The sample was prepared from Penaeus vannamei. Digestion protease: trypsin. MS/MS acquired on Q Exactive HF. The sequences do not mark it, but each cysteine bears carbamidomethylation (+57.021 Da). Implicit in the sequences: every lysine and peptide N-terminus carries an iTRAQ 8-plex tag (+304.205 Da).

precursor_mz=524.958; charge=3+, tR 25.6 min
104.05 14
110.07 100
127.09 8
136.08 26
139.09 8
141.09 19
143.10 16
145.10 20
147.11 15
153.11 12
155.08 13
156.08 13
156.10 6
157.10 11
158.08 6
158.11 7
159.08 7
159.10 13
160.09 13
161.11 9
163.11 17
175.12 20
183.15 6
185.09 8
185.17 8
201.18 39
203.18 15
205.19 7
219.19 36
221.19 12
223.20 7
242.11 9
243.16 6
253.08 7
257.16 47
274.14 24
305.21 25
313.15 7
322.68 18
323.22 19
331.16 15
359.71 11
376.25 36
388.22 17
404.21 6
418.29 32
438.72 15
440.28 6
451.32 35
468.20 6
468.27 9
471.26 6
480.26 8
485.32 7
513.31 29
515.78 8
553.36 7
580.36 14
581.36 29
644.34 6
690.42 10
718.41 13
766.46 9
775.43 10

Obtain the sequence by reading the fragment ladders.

The neutral mass of the precursor (m/z 524.958, 3+) is 1571.852 Da.

y ions, from the C-terminus, starting at water plus a proton (19.018):
y1 451.32: +432.30 = K(+304.21)
y2 580.36: +129.04 = E
y4 766.46: +186.10 = possibly S + V (order not shown)
From the last y ion up to MH+: 806.40 = residues not identified by this step

b-ion series, N-terminus onward, starting at 1.007 (a proton):
b1 376.25: +375.24 = A with the terminal +304.21
b2 513.31: +137.06 = H
b3 644.34: +131.03 = M

Joining the ladders at b 644.34 and y 766.46: 163.07 = Y

Partial sequence: AHMY<gap 186.10>EK.

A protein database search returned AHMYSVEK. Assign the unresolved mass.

SV accounts for the 186.10 gap (calc. 186.100).
Calculated mass 1571.859 Da; observed 1571.852 Da.

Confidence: 99%
Marked peaks: y1 (451.32), y2 (580.36), y4 (766.46), b1 (376.25), b2 (513.31), b2++ (257.16), b3 (644.34), b3++ (322.68), b4++ (404.21), b5-H2O++ (438.72), a2 (485.32), immonium M (104.05), immonium H (110.07), immonium Y (136.08)